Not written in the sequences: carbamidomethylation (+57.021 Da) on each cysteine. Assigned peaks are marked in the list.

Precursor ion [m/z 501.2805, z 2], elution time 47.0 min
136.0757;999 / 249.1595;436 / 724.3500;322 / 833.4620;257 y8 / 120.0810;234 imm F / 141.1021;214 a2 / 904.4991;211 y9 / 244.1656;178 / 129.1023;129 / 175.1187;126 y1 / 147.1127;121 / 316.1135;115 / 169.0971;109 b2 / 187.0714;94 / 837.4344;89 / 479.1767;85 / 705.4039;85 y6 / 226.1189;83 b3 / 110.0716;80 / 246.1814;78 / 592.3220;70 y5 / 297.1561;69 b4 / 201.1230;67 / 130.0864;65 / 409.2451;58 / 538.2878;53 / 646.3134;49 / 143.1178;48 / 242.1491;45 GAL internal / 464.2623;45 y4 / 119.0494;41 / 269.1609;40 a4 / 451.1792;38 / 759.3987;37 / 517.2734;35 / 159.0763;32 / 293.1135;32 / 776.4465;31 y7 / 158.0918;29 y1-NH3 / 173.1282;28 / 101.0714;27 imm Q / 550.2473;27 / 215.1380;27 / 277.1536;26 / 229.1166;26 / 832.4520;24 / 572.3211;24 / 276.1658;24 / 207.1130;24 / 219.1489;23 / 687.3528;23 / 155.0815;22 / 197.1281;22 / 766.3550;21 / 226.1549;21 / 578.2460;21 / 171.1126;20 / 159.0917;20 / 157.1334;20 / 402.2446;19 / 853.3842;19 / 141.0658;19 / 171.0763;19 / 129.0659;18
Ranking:
- PAGALQAAFR, 99%
Modifications: none
Theoretical neutral mass: 1000.5454 Da
Cleavages seen: 7 of 9
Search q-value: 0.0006
Taxon: Homo sapiens
Neutral mass: 1000.546 Da
Order taken from the database: A7-F9

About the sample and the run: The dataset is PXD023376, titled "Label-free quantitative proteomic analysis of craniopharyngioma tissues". The origin of the sample is Homo sapiens. The peptides result from digestion with trypsin. Peptides were fragmented with HCD and the spectra were recorded on Q Exactive Plus.